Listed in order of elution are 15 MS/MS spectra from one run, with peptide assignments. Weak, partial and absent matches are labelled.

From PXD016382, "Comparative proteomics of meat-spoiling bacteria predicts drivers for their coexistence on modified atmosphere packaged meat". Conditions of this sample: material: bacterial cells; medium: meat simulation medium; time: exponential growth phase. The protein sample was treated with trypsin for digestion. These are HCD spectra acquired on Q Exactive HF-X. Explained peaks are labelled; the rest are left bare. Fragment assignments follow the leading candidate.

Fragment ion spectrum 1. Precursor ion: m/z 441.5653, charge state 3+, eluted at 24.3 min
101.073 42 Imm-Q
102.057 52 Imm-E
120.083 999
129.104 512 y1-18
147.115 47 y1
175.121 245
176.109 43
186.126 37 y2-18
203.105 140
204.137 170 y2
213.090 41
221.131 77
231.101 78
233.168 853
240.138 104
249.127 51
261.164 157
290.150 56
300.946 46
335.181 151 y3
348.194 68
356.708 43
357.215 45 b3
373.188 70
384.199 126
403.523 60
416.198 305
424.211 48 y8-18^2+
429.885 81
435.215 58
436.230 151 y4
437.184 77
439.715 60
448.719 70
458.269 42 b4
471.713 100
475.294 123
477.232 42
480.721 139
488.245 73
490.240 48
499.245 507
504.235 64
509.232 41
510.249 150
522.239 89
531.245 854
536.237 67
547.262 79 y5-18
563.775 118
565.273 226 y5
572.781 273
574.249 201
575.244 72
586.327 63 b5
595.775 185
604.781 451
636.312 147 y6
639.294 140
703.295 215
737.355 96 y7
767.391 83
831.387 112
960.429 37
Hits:
1. KVETQTAETMGK (probable, 90%)
Mass error: +14.6 ppm | Taxon: Brochothrix thermosphacta
Looks chimeric with: LFTEKEHM[Oxidation]DR, 3+, precursor 441.22. Ions: y1 175.121, b2 261.164, y2 290.150, y4 574.249, y5 703.295, y6 831.387, y7 960.429

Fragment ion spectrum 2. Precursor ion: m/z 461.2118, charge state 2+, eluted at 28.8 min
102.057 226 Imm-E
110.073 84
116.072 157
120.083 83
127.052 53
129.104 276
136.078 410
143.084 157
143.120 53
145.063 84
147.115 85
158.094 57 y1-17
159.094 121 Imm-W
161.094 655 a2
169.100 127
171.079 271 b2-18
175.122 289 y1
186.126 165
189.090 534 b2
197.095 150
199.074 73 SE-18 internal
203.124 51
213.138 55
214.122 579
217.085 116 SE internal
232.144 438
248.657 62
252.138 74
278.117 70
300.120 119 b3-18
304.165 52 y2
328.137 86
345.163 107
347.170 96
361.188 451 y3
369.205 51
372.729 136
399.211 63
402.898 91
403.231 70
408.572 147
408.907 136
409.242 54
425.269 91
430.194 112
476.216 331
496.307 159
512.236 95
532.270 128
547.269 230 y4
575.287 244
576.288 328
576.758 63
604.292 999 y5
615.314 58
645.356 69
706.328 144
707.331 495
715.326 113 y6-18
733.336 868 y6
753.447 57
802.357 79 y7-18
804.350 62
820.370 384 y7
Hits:
1. TSEGWGER (secure, 99%)
Mass error: +11.1 ppm | Taxon: Brochothrix thermosphacta

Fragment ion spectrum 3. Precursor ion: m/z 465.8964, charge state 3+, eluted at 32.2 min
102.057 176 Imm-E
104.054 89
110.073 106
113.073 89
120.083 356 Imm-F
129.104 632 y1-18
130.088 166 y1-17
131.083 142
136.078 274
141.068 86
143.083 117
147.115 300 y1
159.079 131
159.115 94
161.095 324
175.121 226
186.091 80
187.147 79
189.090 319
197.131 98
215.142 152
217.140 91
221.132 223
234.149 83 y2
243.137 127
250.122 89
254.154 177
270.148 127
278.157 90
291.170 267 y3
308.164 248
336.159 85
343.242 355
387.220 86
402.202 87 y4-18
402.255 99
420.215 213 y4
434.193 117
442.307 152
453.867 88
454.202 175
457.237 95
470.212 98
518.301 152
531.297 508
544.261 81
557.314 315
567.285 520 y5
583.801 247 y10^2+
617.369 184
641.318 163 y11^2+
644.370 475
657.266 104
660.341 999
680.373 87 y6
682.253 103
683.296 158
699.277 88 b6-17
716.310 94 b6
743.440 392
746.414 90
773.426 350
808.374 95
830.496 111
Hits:
1. NDSRNELFEGSK (secure, 99%)
Mass error: +17.7 ppm | Taxon: Brochothrix thermosphacta

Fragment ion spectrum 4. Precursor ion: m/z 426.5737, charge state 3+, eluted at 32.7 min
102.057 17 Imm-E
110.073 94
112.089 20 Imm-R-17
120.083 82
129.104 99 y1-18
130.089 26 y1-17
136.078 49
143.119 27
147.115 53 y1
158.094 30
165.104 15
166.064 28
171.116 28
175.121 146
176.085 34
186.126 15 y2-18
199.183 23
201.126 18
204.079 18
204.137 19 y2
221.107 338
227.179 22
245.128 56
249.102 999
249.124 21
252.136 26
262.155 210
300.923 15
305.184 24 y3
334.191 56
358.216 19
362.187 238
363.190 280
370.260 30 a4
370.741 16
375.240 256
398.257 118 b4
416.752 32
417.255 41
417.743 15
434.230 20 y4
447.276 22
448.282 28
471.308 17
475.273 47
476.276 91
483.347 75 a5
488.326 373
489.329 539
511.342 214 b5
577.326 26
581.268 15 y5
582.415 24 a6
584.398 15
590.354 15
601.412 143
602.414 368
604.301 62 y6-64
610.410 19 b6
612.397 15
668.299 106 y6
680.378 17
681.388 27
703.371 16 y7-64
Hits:
1. RIGALVSM[Oxidation]ETGK (probable, 90%)
Mass error: +14.3 ppm | Taxon: Brochothrix thermosphacta

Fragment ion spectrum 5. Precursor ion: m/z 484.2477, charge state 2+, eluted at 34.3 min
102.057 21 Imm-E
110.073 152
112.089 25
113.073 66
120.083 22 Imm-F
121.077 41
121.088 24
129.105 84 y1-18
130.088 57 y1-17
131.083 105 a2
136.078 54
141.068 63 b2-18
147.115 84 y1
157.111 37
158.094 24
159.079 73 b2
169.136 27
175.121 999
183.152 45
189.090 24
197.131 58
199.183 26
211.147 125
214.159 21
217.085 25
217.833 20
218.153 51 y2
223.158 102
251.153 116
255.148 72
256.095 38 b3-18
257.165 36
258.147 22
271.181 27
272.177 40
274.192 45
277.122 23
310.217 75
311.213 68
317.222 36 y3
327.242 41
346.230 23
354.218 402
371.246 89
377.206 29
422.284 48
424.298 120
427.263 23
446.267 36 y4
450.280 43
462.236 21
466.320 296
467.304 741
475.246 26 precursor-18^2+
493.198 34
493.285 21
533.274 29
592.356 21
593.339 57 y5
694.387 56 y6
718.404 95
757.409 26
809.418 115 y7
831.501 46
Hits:
1. GTDTFEVAK (probable, 90%)
Mass error: +15.5 ppm | Taxon: Brochothrix thermosphacta

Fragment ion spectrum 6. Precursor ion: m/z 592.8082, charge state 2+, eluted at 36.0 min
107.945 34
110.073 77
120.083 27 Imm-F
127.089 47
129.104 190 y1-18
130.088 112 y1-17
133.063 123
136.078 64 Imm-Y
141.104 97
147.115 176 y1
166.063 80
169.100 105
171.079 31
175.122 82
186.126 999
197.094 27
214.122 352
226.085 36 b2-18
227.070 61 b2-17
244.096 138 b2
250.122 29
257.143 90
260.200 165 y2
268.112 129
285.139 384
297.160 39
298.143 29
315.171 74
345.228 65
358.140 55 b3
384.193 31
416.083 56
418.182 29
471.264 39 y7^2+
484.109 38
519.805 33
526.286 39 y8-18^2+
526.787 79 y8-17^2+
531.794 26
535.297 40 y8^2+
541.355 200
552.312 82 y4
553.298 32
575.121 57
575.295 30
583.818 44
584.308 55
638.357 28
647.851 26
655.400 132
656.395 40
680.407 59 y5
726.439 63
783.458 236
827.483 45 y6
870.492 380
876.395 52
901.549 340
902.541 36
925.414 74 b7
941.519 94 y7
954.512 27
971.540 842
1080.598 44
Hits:
1. DQNFKYEIK (secure, 99%)
Mass error: +12.2 ppm | Taxon: Brochothrix thermosphacta

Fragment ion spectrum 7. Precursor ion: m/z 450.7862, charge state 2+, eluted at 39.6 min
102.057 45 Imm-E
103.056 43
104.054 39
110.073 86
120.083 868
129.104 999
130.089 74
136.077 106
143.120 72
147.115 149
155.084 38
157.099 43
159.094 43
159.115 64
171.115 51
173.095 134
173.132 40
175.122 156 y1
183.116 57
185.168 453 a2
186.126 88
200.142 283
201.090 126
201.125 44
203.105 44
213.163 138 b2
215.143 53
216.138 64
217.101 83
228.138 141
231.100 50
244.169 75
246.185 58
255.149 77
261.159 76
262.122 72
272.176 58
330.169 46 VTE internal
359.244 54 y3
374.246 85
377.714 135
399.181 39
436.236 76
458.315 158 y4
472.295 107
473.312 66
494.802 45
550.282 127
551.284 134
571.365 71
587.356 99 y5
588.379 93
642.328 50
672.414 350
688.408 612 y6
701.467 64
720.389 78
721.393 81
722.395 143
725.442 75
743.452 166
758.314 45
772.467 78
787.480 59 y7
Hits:
1. LVTEVIAR (probable, 90%)
Mass error: +15.3 ppm

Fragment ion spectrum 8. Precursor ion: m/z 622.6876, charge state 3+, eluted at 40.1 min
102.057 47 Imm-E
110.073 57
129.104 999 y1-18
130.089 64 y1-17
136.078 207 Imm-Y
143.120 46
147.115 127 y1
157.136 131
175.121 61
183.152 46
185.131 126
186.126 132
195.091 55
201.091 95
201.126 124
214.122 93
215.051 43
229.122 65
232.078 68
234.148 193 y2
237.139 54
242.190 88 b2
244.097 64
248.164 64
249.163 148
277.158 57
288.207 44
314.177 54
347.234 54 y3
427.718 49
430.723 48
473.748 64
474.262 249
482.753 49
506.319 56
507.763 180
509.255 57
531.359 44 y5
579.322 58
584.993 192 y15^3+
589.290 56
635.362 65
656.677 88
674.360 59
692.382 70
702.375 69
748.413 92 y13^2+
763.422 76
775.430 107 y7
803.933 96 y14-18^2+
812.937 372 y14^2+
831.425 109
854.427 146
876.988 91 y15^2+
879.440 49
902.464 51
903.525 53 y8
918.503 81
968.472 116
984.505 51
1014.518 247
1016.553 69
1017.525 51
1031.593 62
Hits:
1. LKENLTTYKEDALLSK (secure, 99%)
Mass error: +14.1 ppm | Taxon: Brochothrix thermosphacta
Looks chimeric with: HVVGLEGANSAEIDPETK, 3+, precursor 622.65. Ions: b2 237.139, y2 248.164, y4 474.262, b5 506.319, y5 589.290, b6 635.362, b7 692.382, y6 702.375, b8 763.422, y7 831.425, y8 902.464

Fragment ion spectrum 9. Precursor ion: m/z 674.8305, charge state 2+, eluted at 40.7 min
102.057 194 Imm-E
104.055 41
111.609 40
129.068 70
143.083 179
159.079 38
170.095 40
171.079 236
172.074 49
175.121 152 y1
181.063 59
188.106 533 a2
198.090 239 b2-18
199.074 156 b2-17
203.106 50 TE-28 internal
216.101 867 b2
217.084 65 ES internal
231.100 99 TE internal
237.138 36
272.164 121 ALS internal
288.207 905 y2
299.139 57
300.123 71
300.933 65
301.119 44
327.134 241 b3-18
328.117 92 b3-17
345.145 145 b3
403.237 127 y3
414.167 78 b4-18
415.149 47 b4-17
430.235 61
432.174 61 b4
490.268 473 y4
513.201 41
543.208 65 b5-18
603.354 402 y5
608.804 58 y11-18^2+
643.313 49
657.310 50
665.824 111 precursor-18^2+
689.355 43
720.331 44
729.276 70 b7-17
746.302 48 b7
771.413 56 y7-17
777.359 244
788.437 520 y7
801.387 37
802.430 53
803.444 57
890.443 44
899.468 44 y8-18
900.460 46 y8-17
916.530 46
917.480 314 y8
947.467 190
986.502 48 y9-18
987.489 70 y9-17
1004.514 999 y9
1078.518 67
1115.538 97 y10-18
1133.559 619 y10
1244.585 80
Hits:
1. NTESENALSDLR (secure, 99%)
Mass error: +14.7 ppm | Taxon: Brochothrix thermosphacta

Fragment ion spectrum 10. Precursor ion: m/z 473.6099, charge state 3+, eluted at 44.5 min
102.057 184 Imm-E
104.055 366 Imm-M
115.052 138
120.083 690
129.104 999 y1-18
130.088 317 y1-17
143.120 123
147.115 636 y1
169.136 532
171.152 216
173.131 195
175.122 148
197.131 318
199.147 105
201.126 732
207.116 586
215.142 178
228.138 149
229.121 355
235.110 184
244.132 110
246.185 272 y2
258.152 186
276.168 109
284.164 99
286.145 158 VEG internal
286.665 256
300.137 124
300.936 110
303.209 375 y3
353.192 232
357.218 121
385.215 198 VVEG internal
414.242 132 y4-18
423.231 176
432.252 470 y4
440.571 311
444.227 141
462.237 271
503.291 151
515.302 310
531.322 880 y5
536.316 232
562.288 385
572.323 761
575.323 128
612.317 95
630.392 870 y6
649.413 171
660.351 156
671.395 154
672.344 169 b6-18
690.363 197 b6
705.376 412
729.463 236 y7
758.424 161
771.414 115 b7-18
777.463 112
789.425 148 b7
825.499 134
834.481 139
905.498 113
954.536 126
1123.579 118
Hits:
1. MDKTITVVVEGVK (secure, 99%)
Mass error: +16.1 ppm | Taxon: Brochothrix thermosphacta
Looks chimeric with: VPVSMFSVGPDRK, 3+, precursor 473.60. Ions: b2 197.131, y4 515.302, y5 572.323, y6 671.395, y7 758.424, y8 905.498, y10 1123.579

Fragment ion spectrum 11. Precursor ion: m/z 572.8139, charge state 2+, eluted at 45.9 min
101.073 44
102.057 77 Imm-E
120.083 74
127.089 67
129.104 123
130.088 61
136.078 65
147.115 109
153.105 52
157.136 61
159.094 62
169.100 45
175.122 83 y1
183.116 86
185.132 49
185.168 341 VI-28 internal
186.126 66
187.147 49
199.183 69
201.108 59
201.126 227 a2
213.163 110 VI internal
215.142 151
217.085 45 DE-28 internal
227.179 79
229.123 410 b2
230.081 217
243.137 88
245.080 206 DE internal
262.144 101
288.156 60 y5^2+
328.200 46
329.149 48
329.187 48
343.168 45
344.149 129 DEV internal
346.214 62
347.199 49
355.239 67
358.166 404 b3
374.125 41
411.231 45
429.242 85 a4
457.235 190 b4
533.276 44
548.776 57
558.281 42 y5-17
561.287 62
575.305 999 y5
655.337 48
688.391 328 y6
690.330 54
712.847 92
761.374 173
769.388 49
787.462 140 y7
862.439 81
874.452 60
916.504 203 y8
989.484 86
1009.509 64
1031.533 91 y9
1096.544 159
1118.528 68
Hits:
1. LDEVIPMATR (secure, 99%)
Mass error: +15.2 ppm

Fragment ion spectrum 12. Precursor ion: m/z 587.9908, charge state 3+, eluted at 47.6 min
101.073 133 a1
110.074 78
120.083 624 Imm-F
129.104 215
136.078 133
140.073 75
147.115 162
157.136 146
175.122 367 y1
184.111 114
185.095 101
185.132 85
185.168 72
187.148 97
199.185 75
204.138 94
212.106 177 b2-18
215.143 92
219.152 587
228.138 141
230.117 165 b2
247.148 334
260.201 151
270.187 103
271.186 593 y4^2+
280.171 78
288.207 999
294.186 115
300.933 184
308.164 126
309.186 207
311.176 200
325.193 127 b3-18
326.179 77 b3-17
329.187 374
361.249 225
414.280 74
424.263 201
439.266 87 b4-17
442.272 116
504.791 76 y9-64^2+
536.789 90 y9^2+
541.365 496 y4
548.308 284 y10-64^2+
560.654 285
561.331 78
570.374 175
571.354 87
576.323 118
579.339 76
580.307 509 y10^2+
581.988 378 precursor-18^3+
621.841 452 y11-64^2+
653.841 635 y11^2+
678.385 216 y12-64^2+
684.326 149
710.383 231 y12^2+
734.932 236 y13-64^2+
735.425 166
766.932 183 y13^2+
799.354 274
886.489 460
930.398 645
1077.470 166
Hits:
1. QTLLFSATM[Oxidation]PDPIRR (secure, 99%)
Mass error: +14.9 ppm | Taxon: Brochothrix thermosphacta

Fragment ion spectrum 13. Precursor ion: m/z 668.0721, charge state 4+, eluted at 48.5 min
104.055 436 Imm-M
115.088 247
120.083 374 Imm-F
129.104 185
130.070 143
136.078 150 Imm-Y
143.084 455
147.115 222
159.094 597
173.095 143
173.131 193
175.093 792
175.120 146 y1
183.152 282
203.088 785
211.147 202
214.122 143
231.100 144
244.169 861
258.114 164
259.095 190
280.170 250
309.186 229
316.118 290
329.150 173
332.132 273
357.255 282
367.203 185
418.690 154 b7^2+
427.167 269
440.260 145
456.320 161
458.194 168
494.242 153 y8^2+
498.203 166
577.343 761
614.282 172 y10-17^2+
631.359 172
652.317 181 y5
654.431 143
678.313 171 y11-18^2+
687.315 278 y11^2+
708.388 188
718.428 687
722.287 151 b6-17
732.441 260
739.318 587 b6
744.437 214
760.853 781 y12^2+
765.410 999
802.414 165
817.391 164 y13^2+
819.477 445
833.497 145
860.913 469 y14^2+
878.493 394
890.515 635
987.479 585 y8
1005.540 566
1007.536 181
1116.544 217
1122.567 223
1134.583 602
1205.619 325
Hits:
1. M[Oxidation]KYDNAPLSIFEQEPTHYANER (probable, 90%)
Mass error: +13.7 ppm
Looks chimeric with: MAEDGTFEVLPK, 2+, precursor 668.84. Ions: y1 147.115, b2 203.088, y2 244.169, b3 332.132, y3 357.255, y6 732.441, y8 890.515, y9 1005.540, y10 1134.583, y11 1205.619

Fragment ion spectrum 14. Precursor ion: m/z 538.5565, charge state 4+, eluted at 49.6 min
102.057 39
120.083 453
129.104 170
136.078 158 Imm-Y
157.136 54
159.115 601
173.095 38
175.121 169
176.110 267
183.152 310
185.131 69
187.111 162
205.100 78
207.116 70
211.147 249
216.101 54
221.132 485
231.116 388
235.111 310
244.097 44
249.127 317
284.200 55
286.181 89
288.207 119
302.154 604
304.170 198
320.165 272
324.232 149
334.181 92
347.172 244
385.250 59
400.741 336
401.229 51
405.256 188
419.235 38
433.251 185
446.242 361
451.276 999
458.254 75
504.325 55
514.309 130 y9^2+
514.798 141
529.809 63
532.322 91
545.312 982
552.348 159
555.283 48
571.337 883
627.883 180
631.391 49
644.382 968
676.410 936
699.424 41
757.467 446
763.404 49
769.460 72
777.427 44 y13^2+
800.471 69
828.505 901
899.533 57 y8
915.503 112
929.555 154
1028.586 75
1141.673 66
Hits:
1. QVISGIAEYYKPEDLIGKK (uncertain, 60%)

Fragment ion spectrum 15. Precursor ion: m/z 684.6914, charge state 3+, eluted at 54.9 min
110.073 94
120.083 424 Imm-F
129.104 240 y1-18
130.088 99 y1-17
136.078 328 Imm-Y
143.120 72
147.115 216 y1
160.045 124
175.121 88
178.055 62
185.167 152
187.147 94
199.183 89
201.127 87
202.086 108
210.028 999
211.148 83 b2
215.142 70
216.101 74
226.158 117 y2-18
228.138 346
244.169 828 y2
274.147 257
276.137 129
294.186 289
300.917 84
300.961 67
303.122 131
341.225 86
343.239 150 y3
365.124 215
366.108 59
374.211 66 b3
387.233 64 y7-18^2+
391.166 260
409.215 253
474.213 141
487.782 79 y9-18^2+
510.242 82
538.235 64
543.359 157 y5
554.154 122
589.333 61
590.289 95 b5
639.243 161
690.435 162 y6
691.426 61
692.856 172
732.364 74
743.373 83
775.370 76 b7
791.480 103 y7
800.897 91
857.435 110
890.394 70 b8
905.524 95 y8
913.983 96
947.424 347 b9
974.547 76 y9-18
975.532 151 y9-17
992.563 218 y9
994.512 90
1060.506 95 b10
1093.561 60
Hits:
1. LPYSEGQDGISNTFSIVPK (secure, 99%)
Mass error: +15.2 ppm